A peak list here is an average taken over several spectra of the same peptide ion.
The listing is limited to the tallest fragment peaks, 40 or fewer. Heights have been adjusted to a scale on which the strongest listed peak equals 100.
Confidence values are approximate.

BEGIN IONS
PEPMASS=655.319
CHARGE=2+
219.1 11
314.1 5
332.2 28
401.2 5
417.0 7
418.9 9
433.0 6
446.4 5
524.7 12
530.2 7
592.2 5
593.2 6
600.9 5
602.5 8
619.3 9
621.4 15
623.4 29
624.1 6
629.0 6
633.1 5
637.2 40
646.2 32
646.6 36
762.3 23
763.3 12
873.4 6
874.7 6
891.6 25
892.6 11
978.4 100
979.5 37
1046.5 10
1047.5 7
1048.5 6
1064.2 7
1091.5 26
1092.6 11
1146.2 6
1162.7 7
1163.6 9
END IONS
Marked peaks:
762.3  y7
891.6  y8
978.4  y9
1091.5  y10
1162.7  y11
219.1  b2
332.2  b3
418.9  b4
1064.2  b10
1163.6  b11
873.4  y8-H2O
314.1  b3-H2O
401.2  b4-H2O
530.2  b5-H2O
1046.5  b10-H2O
646.6  precursor-H2O^2
763.3  y7 isotope
892.6  y8 isotope
979.5  y9 isotope
1092.6  y10 isotope
ID: M[Oxidation]ALSESNDTVVK
Conf.: almost certain, 99%
Mods: oxidation on M1 | Molecular formula: C53H92N14O22S | Explained intensity: 64% | Bond coverage: 7 of 11 | Organism: Schizosaccharomyces pombe | Residues whose order the peaks leave open: S6-V10

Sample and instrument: Source organism: Schizosaccharomyces pombe. These are CID spectra. Fragments were measured at unit resolution, so match them within 0.5 m/z.